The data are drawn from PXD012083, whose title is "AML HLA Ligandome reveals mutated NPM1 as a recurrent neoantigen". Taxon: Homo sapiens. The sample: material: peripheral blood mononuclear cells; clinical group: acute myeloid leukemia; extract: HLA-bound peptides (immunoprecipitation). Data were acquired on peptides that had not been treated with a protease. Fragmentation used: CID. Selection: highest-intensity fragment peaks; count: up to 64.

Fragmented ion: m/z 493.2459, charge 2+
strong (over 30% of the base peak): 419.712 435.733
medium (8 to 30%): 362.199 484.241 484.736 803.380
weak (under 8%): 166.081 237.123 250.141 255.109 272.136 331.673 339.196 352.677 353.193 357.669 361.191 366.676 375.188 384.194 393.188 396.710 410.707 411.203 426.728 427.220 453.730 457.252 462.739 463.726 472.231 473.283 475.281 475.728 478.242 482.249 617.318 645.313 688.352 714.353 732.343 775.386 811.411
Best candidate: DRARYSAF (confident, 99%)
Elemental formula: C43H64N14O13 | Backbone bonds with an ion: 6 of 7 | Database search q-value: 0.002 | Precursor neutral mass: 984.477 Da
Annotation:
y2 237.123
b4^2+ 250.141
b2-NH3 255.109
b2 272.136
b5^2+ 331.673
b6-NH3^2+ 366.676
b6^2+ 375.188
b7^2+ 410.707
y7-H2O^2+ 426.728
y7-NH3^2+ 427.220
y7^2+ 435.733
internal-ARYS 478.242
b4-NH3 482.249
precursor-H2O^2+ 484.241
precursor-NH3^2+ 484.736
b5-NH3 645.313
y6 714.353
b6-NH3 732.343
b7-NH3 803.380